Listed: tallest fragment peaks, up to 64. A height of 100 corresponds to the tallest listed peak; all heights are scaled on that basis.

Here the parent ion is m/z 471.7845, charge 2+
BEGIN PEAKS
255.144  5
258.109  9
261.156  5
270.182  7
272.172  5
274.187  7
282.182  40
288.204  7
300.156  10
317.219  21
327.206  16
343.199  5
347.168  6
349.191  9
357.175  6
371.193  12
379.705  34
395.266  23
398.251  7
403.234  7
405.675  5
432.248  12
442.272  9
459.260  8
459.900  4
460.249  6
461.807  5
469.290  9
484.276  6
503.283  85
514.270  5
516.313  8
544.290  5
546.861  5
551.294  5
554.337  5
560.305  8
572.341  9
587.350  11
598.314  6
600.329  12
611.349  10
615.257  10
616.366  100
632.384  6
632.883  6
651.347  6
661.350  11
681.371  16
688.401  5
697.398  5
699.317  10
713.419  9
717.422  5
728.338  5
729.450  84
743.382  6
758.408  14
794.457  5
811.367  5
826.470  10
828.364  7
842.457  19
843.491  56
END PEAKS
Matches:
  VNILADAVK (confidence 99%)
Mods: none | Monoisotopic mass: 941.5546 Da | Bonds covered: 7 of 8 | Observed mass: 941.554 Da | Peptide ends: one end was not made by the enzyme | Residues the ladder does not order: V8-K9
Identified fragments: int ADA 258.109; int LAD 300.156; y(3) 317.219; b(3) 327.206; int ADAV 357.175; int LADA 371.193; y(4) 432.248; y(5) 503.283; y(6) 616.366; b(7) 697.398; y(7) 729.450; y(8)-NH3 826.470; y(8) 843.491

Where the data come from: Taxon: Myxococcus xanthus DK 1622. Conditions of this sample: strain: DK1622 background; material: cells. Digestion protease: trypsin. MS2 spectra: HCD, acquired on Orbitrap Exploris 480.